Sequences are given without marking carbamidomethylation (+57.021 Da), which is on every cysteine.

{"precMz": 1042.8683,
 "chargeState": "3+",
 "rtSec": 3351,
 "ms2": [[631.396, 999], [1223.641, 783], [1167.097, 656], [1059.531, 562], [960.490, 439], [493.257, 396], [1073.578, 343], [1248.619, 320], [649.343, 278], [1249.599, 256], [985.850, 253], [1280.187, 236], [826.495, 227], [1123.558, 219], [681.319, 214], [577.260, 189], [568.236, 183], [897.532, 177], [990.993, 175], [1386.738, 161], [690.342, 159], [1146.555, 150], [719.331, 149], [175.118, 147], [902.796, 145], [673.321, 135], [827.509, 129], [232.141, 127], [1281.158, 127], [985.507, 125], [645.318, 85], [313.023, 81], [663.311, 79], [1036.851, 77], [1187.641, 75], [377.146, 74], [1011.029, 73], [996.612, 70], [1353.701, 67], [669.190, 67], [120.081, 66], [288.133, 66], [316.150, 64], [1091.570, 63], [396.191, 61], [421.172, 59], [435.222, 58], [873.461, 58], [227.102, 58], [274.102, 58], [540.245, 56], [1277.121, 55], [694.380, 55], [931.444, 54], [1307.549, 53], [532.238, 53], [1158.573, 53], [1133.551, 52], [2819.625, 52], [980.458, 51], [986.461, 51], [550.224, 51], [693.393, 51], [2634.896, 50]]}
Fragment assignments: y5 (631.396); y22++ (1223.641); y21++ (1167.097); y9 (1059.531); b23++ (1248.619); y26+++ 13C (985.850); y23++ (1280.187); y20++ (1123.558); b6 (681.319); b5 (568.236); b18++ (990.993); y1 (175.118); y26+++ (985.507); b6-H2O (663.311); prec-H2O+++ (1036.851); y24++ (1353.701); imm(F) (120.081); internal-TFF (396.191); b4 (421.172); b3 (274.102); a5 (540.245); y21-NH3++ (1158.573); b5-H2O (550.224)
Hits:
#1 GDTFFIISKGTVNVTREDSPSEDPVFLR, probability 0.90
PTMs: none; Chemical formula: C139H216N36O46; Monoisotopic mass: 3125.5669 Da; Error: +5.2 ppm; Backbone bonds with an ion: 11 of 27

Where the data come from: The material is from Homo sapiens. Digestion enzyme: trypsin. For these spectra the fragmentation method was HCD.